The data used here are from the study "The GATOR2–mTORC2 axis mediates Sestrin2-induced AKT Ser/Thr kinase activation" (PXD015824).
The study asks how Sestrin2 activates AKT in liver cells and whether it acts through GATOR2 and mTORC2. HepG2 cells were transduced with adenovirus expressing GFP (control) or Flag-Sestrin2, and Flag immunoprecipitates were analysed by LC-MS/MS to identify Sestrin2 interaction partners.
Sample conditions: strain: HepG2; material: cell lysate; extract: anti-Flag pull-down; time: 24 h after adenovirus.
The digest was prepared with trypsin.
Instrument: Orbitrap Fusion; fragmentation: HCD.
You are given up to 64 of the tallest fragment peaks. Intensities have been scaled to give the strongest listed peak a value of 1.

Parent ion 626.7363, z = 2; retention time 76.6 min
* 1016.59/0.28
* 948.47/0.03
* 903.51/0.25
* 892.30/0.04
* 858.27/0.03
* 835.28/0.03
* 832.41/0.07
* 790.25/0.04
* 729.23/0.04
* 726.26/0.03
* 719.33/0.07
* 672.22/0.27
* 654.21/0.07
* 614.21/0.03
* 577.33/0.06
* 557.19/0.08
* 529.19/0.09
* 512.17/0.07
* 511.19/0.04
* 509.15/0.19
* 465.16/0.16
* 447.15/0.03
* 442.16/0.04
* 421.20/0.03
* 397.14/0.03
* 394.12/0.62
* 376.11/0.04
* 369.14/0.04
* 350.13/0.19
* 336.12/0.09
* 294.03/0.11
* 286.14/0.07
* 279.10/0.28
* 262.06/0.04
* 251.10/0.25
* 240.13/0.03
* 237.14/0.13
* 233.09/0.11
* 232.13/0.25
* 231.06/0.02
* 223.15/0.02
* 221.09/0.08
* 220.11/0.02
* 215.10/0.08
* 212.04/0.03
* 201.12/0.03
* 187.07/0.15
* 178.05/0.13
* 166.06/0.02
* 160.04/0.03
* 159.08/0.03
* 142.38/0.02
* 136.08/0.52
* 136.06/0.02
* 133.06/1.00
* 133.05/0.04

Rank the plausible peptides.
YDDYDYGEVN [almost certain, 99%]

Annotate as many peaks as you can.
[(133.06, "y1"), (136.08, "Imm-Y"), (159.08, "internal GE-CO"), (187.07, "internal GE"), (215.10, "y2-NH3"), (221.09, "internal YG"), (231.06, "internal DD"), (232.13, "y2"), (251.10, "a2"), (279.10, "b2"), (286.14, "internal GEV"), (336.12, "internal DYG"), (350.13, "internal YGE"), (376.11, "b3-H2O"), (394.12, "b3"), (442.16, "internal YDY"), (465.16, "internal DYGE"), (509.15, "internal DDYD"), (557.19, "b4"), (654.21, "b5-H2O"), (672.22, "b5"), (835.28, "b6"), (892.30, "b7")]